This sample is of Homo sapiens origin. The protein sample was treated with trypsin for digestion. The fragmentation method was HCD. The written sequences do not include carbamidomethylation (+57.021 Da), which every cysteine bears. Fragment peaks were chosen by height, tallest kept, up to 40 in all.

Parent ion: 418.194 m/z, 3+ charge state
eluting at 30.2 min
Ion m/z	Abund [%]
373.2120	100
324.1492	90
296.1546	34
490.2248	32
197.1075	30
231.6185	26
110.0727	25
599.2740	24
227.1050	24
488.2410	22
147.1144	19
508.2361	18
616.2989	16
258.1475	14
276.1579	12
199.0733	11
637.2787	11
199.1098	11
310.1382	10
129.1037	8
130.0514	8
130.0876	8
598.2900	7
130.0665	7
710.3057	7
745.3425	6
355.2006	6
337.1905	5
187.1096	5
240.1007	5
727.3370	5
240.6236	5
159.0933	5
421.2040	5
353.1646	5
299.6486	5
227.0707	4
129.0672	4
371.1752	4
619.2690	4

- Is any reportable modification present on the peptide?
  Negative.

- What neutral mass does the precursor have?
  It comes to 1251.560 Da, via (m/z − 1.00728) × 3.

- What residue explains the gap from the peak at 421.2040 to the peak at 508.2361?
  A difference of 87.0321 is observed; it matches serine (S), residue mass 87.0320.

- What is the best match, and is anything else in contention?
  HWPSEQDPEK (confidence 0.99)

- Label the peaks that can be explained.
  110.07 (imm. H) | 129.10 (y(1)-H2O) | 130.09 (y(1)-NH3) | 147.11 (y(1)) | 159.09 (imm. W) | 187.11 (y(3)++) | 199.11 (internal PE-CO) | 227.11 (internal PE) | 258.15 (y(2)-H2O) | 276.16 (y(2)) | 296.15 (a(2)) | 299.65 (y(5)-H2O++) | 310.14 (b(5)-H2O++) | 324.15 (b(2)) | 353.16 (internal WPS-H2O) | 355.20 (y(3)-H2O) | 371.18 (internal WPS) | 373.21 (y(3)) | 421.20 (b(3)) | 488.24 (y(4)) | 490.22 (b(4)-H2O) | 508.24 (b(4)) | 598.29 (y(5)-H2O) | 599.27 (y(5)-NH3) | 616.30 (y(5)) | 619.27 (b(5)-H2O) | 637.28 (b(5)) | 727.34 (y(6)-H2O) | 745.34 (y(6))